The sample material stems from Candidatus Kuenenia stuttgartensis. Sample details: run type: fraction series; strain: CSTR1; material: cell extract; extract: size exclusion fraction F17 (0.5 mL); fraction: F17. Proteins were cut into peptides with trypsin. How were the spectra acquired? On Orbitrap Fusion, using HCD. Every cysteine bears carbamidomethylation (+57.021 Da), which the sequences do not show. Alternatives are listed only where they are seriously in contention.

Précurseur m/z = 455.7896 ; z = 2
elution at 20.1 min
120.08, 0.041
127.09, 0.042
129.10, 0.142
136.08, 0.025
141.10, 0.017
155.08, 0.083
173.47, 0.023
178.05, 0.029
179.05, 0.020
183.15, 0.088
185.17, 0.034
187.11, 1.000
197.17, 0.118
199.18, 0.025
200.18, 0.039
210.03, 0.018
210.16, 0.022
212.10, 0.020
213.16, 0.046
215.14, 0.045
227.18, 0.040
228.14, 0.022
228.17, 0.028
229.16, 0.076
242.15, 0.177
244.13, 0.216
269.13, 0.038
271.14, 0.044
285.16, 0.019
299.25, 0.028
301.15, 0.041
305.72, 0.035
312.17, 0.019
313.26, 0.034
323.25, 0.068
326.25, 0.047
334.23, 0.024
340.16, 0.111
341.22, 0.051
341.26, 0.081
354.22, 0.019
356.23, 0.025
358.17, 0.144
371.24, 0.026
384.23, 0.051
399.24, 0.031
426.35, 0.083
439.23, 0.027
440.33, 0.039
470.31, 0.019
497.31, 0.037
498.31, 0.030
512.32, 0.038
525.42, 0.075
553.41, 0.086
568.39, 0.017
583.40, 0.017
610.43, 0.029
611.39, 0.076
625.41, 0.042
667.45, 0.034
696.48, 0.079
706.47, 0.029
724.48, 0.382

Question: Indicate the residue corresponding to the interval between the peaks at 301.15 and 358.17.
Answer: Here the gap is 57.02, a match for glycine (G) with its residue mass of 57.02.

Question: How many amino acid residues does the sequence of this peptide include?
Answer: 10 residues in total.

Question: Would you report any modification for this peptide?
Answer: No.

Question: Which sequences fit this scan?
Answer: KVLIVGGGPA [strong, 95%]

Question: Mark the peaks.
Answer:
* 127.09 = int GP-28
* 155.08 = int GP
* 185.17 = int VL-28
* 187.11 = y2
* 199.18 = int LI-28
* 200.18 = a2
* 210.16 = b2-18
* 212.10 = int GGP
* 213.16 = int VL
* 227.18 = int LI
* 228.17 = b2
* 244.13 = y3
* 269.13 = int GGGP
* 271.14 = int VGGG
* 301.15 = y4
* 305.72 = b6^2
* 313.26 = a3
* 323.25 = b3-18
* 326.25 = int VLI
* 334.23 = b7^2
* 341.26 = b3
* 358.17 = y5
* 525.42 = a5
* 553.41 = b5
* 610.43 = b6
* 667.45 = b7
* 696.48 = a8
* 706.47 = b8-18
* 724.48 = b8